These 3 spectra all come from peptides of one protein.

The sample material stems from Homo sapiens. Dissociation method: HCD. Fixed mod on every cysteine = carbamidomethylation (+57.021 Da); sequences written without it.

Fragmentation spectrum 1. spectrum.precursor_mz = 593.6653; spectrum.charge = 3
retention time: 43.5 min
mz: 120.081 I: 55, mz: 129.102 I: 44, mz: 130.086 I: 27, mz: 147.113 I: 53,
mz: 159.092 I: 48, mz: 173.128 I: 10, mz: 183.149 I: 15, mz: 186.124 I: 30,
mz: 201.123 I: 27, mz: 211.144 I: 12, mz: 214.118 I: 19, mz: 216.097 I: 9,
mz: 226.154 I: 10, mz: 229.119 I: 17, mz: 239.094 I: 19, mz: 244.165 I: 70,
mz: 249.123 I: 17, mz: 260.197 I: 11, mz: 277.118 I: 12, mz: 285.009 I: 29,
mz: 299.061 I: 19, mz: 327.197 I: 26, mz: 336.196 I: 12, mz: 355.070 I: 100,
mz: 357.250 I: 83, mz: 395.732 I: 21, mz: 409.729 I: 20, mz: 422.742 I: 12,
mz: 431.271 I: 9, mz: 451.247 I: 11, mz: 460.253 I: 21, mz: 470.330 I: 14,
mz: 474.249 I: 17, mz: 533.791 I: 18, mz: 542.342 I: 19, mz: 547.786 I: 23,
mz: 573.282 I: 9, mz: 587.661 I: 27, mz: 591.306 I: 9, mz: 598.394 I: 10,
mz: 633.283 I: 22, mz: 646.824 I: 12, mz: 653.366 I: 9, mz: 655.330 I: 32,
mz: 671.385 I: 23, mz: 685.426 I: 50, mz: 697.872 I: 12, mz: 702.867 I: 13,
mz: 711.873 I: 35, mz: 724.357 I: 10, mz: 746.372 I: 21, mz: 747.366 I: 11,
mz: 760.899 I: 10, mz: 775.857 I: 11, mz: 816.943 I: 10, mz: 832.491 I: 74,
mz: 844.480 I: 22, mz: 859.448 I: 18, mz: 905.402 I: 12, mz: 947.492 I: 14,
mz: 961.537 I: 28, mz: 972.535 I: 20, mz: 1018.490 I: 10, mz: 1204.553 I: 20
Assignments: y1 +K (147.113), y2 +L (260.197), y3 +P (357.250), y4 +L (470.330), y5 +Q (598.394), y6 +S (685.426), y7 +F (832.491), y8 +E (961.537), b5 (542.342), b6 +E (671.385), b6²⁺ (336.196), b7²⁺ +F (409.729), b8 +E (947.492), b8²⁺ (474.249), b9²⁺ +F (547.786), b10²⁺ +S (591.306), b11²⁺ +Q (655.330), b12²⁺ +L (711.873), b14²⁺ +PL (816.943), y1-H2O (129.102), y1-NH3 (130.086), b6-H2O (653.366), b11-NH3²⁺ (646.824), b12-H2O²⁺ (702.867), precursor-H2O³⁺ (587.661), LP-CO internal (183.149), KG internal (186.124), LP internal (211.144), SQ internal (216.097), EF-CO internal (249.123), EF internal (277.118), imm(F) (120.081)
Possible sequences:
1. [Carbamyl]-GKKGKEFEFSQLPLK - 0.98

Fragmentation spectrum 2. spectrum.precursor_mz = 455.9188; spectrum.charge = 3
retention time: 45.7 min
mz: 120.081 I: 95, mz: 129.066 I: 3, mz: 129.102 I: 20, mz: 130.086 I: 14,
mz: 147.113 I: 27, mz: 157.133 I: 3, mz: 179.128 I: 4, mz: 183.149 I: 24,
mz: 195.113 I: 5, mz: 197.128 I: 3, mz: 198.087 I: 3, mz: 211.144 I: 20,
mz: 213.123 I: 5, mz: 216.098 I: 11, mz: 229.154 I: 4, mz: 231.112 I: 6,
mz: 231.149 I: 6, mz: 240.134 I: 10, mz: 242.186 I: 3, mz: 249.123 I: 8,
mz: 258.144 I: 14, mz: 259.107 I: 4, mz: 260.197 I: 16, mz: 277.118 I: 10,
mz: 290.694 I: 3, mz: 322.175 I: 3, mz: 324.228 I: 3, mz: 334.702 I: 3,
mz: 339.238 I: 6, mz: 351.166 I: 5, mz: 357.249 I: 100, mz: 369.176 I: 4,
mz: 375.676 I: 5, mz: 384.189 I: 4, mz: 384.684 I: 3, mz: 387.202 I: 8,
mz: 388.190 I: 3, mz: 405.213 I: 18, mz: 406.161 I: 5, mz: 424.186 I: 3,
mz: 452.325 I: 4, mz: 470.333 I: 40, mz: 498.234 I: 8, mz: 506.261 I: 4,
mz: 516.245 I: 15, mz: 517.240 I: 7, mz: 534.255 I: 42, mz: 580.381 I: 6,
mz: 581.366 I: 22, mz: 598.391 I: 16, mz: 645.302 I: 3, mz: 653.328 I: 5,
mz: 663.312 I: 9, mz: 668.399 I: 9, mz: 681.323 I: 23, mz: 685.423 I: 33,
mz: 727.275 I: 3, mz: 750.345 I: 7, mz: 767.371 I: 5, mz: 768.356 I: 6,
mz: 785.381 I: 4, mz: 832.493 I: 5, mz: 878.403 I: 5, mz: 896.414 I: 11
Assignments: y1 +K (147.113), y2 +L (260.197), y3 +P (357.249), y3²⁺ (179.128), y4 +L (470.333), y5 +Q (598.391), y6 +S (685.423), y7 +F (832.493), b2 +KE (258.144), b3 +F (405.213), b4 +E (534.255), b5 +F (681.323), b6 +S (768.356), b6²⁺ (384.684), b7 +Q (896.414), y1-H2O (129.102), y1-NH3 (130.086), y2-H2O (242.186), y3-H2O (339.238), y4-H2O (452.325), y5-NH3 (581.366), y6-NH3 (668.399), y6-NH3²⁺ (334.702), b2-H2O (240.134), b3-H2O (387.202), b3-NH3 (388.190), b4-H2O (516.245), b5-H2O (663.312), b6-H2O (750.345), b6-H2O²⁺ (375.676), b7-H2O (878.403), a4 (506.261), a5 (653.328), LP-CO internal (183.149), SQ-H2O internal (198.087), LP internal (211.144), SQ internal (216.098), EF-CO internal (249.123), EF-H2O internal (259.107), EF internal (277.118), LPL internal (324.228), EFE internal (406.161), FEF internal (424.186), imm(F) (120.081)
Possible sequences:
1. KEFEFSQLPLK - 0.99

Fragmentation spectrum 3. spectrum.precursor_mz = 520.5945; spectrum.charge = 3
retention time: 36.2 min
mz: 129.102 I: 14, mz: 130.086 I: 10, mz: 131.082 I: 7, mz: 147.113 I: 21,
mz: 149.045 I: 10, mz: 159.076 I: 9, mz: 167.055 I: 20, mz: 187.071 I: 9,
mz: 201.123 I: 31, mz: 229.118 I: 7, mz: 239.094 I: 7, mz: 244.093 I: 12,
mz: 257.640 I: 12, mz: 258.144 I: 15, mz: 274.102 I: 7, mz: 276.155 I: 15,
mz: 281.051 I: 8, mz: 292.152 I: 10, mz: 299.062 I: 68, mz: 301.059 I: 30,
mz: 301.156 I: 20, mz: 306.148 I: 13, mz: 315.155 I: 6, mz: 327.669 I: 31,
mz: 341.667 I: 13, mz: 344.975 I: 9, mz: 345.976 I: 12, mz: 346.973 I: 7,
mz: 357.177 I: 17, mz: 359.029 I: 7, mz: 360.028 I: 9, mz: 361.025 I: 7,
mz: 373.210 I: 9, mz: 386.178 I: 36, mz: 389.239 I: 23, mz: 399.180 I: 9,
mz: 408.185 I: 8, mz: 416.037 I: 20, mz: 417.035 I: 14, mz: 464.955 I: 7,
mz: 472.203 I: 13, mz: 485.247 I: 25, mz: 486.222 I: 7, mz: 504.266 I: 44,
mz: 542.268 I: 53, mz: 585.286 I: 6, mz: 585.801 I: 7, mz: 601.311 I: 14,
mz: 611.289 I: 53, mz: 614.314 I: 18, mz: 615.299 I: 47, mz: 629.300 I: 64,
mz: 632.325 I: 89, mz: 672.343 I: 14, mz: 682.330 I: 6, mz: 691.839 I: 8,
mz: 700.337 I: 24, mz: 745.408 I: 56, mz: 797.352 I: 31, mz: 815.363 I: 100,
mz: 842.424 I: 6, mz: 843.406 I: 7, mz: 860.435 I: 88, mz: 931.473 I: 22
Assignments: y1 +K (147.113), y2 +E (276.155), y3 +L (389.239), y4 +D (504.266), y5 +Q (632.325), y6 +I (745.408), y6²⁺ (373.210), y7 +D (860.435), y8 +A (931.473), b4 (386.178), b5 +V (485.247), b6 +G (542.268), b7 +S (629.300), b7²⁺ (315.155), b8 +A (700.337), b9 +D (815.363), b9²⁺ (408.185), y1-H2O (129.102), y1-NH3 (130.086), y2-H2O (258.144), y5-H2O (614.314), y5-NH3 (615.299), y7-H2O (842.424), y7-NH3 (843.406), b7-H2O (611.289), b7-H2O²⁺ (306.148), b8-H2O (682.330), b8-H2O²⁺ (341.667), b9-H2O (797.352), b9-H2O²⁺ (399.180), a8 (672.343), SA-CO internal (131.082), SA internal (159.076), AD internal (187.071), DI-CO internal (201.123), DI internal (229.118), QD internal (244.093), SAD internal (274.102), DIQ internal (357.177), DIQD internal (472.203), QDLE internal (486.222)
Possible sequences:
1. GRGDVGSADIQDLEK - 0.99

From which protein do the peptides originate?
Signal recognition particle receptor subunit beta (SRPRB, Q9Y5M8).

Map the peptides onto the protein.
GKKGKEFEFSQLPLK (226-240), KEFEFSQLPLK (230-240), GRGDVGSADIQDLEK (251-265).

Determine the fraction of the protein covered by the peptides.
The sequence coverage is 30 of 271 residues, equal to 11%.